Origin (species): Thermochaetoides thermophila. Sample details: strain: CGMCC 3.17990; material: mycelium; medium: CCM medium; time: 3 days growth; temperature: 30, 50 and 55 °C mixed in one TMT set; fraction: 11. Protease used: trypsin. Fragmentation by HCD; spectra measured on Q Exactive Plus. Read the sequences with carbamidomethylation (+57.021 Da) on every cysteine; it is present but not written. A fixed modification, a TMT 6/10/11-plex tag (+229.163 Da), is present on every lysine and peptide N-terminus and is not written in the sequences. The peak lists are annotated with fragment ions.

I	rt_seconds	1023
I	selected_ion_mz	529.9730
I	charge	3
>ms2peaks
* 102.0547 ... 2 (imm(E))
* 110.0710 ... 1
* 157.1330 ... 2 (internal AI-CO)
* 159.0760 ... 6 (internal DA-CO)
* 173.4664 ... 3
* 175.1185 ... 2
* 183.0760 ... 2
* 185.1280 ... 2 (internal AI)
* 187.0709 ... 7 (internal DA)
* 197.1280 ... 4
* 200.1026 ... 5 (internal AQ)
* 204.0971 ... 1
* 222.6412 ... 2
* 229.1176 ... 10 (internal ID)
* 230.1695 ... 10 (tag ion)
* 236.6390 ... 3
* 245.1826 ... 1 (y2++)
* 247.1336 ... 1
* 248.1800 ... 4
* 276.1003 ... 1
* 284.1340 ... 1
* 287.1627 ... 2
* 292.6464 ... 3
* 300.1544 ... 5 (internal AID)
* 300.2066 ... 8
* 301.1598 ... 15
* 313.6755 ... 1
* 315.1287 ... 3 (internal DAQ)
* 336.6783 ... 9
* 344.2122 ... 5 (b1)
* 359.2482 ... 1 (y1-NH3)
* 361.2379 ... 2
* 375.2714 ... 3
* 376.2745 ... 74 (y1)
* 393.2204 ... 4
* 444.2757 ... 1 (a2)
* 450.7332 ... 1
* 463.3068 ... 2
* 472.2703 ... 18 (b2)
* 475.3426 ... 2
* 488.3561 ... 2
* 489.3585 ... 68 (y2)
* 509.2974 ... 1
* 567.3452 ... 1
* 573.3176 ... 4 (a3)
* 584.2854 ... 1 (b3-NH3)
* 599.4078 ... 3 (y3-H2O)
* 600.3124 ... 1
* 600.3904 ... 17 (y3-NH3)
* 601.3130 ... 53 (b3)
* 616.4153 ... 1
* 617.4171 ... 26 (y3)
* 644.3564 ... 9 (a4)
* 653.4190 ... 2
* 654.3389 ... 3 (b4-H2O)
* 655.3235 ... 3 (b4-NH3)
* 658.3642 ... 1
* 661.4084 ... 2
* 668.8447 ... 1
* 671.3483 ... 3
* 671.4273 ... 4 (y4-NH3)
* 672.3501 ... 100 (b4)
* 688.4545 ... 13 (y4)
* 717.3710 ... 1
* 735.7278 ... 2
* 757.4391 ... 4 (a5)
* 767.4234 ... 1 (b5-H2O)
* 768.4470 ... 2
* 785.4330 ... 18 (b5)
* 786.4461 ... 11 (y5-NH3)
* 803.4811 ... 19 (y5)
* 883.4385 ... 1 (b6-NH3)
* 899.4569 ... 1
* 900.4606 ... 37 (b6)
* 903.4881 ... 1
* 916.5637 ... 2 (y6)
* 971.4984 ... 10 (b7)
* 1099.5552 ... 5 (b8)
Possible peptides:
* NQEAIDAQLK (secure)
Mods: only the fixed ones
Calculated mass: 1586.9034 Da
Mass error: -3.9 ppm
Intensity explained: 85%
Backbone bonds with an ion: 9 of 9
Protein: Reticulon-like protein (CTHT_0038600, G0S8M4)
Taxon: Chaetomium thermophilum
Neutral mass: 1586.897 Da